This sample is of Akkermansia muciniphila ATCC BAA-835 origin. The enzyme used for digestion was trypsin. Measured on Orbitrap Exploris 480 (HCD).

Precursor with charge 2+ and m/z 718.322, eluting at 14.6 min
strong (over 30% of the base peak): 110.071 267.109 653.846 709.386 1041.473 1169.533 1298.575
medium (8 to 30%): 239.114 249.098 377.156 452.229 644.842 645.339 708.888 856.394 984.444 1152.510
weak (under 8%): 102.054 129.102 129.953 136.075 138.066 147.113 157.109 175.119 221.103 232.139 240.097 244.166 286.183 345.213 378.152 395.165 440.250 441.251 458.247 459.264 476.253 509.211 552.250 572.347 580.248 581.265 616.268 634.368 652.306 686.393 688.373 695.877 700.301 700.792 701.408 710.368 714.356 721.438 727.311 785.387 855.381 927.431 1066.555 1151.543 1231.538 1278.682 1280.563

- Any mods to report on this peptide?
  No, there is none to report.

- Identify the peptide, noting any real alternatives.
  HEQGGAFGAEGYGR
Confidence in the match: confident

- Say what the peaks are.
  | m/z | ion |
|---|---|
| 175.119 | y1 |
| 232.139 | y2 |
| 452.229 | y4 |
| 581.265 | y5 |
| 652.306 | y6 |
| 856.394 | y8 |
| 927.431 | y9 |
| 984.444 | y10 |
| 1041.473 | y11 |
| 1169.533 | y12 |
| 1298.575 | y13 |
| 267.109 | b2 |
| 395.165 | b3 |
| 509.211 | b5 |
| 580.248 | b6 |
| 727.311 | b7 |
| 855.381 | b9 |
| 157.109 | y1-H2O |
| 1152.510 | y12-NH3 |
| 1280.563 | y13-H2O |
| 249.098 | b2-H2O |
| 377.156 | b3-H2O |
| 239.114 | a2 |
| 552.250 | a6 |
| 102.054 | imm. E |
| 110.071 | imm. H |
| 136.075 | imm. Y |
Probably co-isolated: RGSGINEAFTVRK, 2+, precursor 717.89. Ions: y1 147.113, b7 714.356, y6 721.438, b8 785.387, y12 1278.682